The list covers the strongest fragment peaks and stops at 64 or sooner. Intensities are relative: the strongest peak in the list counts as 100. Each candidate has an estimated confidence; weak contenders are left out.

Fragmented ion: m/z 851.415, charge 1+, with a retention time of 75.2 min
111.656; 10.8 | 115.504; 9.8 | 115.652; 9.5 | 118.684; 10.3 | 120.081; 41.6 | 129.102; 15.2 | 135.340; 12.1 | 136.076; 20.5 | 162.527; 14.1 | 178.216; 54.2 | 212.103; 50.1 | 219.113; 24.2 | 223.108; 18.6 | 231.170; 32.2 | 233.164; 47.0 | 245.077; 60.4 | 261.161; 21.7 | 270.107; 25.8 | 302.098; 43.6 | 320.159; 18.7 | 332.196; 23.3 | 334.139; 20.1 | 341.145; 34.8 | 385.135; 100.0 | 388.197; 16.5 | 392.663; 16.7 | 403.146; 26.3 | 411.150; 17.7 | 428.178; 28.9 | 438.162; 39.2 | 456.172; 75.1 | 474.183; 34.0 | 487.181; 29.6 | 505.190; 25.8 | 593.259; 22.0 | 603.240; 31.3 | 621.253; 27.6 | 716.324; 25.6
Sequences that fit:
1. DEGTAFLV: near certain
Matched intensity: 58%
From protein: Cholinesterase (BCHE, P06276)
Species: Homo sapiens
Neutral mass: 850.408 Da
Residues whose order the peaks leave open: D1-E2, L7-V8
Ions assigned: 231.170 y2 | 245.077 b2 | 302.098 b3 | 403.146 b4 | 474.183 b5 | 621.253 b6 | 385.135 b4-H2O | 456.172 b5-H2O | 603.240 b6-H2O | 716.324 b7-H2O | 593.259 a6 | 219.113 int(AF) | 233.164 int(FL-CO) | 261.161 int(FL) | 320.159 int(TAF) | 332.196 int(AFL) | 120.081 imm F

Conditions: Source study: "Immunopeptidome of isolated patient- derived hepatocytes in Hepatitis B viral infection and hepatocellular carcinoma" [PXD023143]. The sample was prepared from Homo sapiens. Sample conditions: extract: HLA-I bound peptides (immunoprecipitation). The peptides went into the measurement without being digested by a protease. Setup: Orbitrap Fusion Lumos, HCD.